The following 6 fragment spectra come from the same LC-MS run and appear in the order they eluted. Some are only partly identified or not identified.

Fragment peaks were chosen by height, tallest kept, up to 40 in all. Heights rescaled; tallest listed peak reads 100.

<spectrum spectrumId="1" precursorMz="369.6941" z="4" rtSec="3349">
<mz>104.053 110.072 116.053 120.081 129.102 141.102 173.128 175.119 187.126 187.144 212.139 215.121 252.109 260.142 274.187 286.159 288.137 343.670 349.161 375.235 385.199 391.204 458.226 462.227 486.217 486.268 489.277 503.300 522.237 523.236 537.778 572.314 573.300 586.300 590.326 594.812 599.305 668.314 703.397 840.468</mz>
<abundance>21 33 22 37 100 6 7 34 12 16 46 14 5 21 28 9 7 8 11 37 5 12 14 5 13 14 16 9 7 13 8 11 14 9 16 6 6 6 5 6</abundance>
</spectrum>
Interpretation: [+57.0215]-VMPNHHLSQTVR, probability 0.60; VM[+57.0215]PNHHLSQTVR, probability 0.10
The site of the modification is ambiguous.
Explained peaks (best match): a1 129.102 | y3 375.235 | y1 175.119 | immonium H 110.072 | y2 274.187 | a2 260.142 | immonium M 104.053 | y5 590.326 | y5-NH3 573.300 | y4-NH3 486.268 | int PNHH 486.217 | int PNH 349.161 | y5-H2O 572.314 | y10-NH3++ 586.300 | y9-NH3++ 537.778 | b2 288.137 | y10++ 594.812 | int PNHHL 599.305 | y7 840.468 | int NH 252.109

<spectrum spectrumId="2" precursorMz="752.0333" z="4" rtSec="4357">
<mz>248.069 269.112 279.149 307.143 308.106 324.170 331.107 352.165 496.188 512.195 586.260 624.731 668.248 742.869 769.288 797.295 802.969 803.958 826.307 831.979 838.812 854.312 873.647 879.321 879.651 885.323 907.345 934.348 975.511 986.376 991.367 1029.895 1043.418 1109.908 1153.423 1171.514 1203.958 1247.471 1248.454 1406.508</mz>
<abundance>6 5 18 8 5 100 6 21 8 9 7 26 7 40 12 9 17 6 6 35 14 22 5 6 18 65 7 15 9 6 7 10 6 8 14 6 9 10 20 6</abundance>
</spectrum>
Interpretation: not identified

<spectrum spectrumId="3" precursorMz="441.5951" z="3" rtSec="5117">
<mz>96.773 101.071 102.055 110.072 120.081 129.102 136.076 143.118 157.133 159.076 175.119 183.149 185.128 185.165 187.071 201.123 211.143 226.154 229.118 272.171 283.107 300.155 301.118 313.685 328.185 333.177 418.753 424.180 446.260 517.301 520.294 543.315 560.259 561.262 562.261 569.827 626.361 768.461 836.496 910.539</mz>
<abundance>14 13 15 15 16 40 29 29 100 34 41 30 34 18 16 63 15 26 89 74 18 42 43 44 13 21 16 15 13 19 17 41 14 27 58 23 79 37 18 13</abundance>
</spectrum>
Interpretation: ALVEAAPKPIKEG, probability 0.99
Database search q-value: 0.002
Explained peaks: a2 157.133 | int VEA 300.155 | y5 543.315 | y7 768.461 | b2 185.128 | y11++ 569.827 | y3 333.177 | y10++ 520.294 | y2-H2O 187.071 | immonium E 102.055 | y9 910.539 | y4 446.260

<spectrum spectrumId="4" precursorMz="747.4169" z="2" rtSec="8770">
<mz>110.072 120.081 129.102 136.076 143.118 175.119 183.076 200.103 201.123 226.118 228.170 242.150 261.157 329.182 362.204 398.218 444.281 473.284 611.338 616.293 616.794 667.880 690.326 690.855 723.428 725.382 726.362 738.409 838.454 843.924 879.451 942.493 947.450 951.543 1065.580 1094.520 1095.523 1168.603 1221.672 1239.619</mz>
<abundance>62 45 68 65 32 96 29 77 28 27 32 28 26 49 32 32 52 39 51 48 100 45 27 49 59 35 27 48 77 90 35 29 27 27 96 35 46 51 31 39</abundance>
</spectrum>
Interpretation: ASLGVNIDHIANIR via the M+1 peak, probability 0.99
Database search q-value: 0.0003
Explained peaks: y1 175.119 | y9 1065.580 | y7 838.454 | immonium H 110.072 | y6 723.428 | y11++ 611.338 | b4 329.182 | p-NH3++ 738.409 | y12++ 667.880 | y4 473.284 | y11 1221.672 | y8 951.543

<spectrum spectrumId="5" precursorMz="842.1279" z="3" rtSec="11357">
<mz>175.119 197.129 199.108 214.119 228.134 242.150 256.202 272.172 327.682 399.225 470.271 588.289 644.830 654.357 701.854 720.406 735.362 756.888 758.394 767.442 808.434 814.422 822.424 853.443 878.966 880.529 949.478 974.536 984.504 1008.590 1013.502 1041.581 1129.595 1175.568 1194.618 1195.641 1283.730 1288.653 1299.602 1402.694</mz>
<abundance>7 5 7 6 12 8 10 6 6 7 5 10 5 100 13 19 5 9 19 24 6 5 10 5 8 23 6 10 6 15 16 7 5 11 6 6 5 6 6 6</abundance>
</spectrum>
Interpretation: VQLHLEPDQDLNLQLIPSPTPR via the M+1 peak, probability 0.99
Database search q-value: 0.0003
Explained peaks: y6 654.357 | y7 767.442 | y8 880.529 | b6 720.406 | b13++ 758.394 | y9 1008.590 | b12++ 701.854 | b2 228.134 | b10 1175.568 | b10++ 588.289 | b14++ 822.424 | b15++ 878.966 | int QL 242.150 | y1 175.119 | int PT 199.108 | b12 1402.694 | b11 1288.653 | y6++ 327.682 | y2 272.172 | y4 470.271 | b11++ 644.830

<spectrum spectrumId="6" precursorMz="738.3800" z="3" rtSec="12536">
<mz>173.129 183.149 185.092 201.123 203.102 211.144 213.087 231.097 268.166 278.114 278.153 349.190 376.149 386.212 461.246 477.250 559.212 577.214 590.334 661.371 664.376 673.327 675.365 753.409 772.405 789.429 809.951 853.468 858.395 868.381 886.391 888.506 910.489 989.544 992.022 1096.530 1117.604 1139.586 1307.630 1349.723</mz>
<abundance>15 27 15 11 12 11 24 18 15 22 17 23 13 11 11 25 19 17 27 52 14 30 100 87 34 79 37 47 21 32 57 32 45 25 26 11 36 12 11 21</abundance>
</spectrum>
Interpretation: no confident match

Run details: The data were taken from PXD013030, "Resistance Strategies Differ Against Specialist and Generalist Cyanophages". The digestion used trypsin. Instrument = Q Exactive; fragmentation = HCD.